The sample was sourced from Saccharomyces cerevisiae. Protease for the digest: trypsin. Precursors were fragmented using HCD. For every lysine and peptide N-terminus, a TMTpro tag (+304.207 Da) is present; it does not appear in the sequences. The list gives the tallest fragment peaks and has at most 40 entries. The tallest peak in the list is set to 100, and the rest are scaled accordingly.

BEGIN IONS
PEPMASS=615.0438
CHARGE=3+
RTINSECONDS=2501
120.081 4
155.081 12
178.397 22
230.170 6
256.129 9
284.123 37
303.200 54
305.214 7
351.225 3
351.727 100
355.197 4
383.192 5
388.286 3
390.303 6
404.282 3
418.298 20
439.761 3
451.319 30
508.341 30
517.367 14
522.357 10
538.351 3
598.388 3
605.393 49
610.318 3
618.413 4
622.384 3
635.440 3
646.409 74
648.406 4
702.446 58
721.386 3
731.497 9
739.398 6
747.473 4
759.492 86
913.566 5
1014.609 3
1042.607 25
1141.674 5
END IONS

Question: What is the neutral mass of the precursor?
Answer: The neutral mass is 1842.110 Da, from (m/z − 1.00728) × 3.

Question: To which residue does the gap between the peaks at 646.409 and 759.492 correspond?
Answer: The observed gap, 113.083, agrees with the residue mass of leucine or isoleucine (L/I), 113.084.

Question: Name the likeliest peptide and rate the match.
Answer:
1. IVEIPGEVPPGK (99%)

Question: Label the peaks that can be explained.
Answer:
- y1, 451.319
- y2, 508.341
- y3, 605.393
- y3++, 303.200
- y4, 702.446
- y4++, 351.727
- b1, 418.298
- b2, 517.367
- b3, 646.409
- b4, 759.492
- b6, 913.566
- b7, 1042.607
- b8, 1141.674
- a1, 390.303
- a3, 618.413
- a4, 731.497
- a7, 1014.609
- PG internal, 155.081
- PGE internal, 284.123
- PGEV internal, 383.192
- tag ion, 305.214